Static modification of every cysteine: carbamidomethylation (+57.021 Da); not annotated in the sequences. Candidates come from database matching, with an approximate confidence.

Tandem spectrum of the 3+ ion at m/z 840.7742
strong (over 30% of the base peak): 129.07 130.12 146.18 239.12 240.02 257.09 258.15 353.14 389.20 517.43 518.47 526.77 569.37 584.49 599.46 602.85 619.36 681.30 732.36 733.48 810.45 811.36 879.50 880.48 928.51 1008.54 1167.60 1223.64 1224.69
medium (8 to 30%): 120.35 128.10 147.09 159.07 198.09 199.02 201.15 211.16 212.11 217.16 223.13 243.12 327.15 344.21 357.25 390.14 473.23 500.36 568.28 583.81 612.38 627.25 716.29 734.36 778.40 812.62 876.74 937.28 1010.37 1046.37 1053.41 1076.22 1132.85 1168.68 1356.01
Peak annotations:
129.07 y1-H2O or b2++
147.09 y1
239.12 b2-H2O
257.09 b2
389.20 y3
500.36 y4-H2O
518.47 y4
568.28 b5-H2O
583.81 y10++ or b10-H2O++
612.38 y11++
619.36 y5
732.36 y6
810.45 b7-H2O
812.62 b15-H2O++
879.50 y7
1008.54 y8
1076.22 y19++
1132.85 y20++
1167.60 b10-NH3
1168.68 b10-NH3 13C
1223.64 y11
Suggested sequence: QQLSELEKLDIGSAEFITELEK (confidence 99%)
Chemical formula: C111H182N26O40; Precursor mass error: +0.0 ppm; Share of listed intensity explained: 38%; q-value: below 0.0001; Order not fixed by the main ion series: S4-I11, G12-A14, L20-E21

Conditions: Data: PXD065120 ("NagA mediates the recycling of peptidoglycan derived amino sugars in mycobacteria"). The specimen is from Mycolicibacterium smegmatis. Sample conditions: material: whole cells; medium: Middlebrook 7H9; time: mid-exponential phase (OD600 0.8); genotype: nagA deletion mutant. The protease here was trypsin. Mass spectrometer used: Orbitrap Fusion. MS2 resolution: low (0.5 m/z tolerance).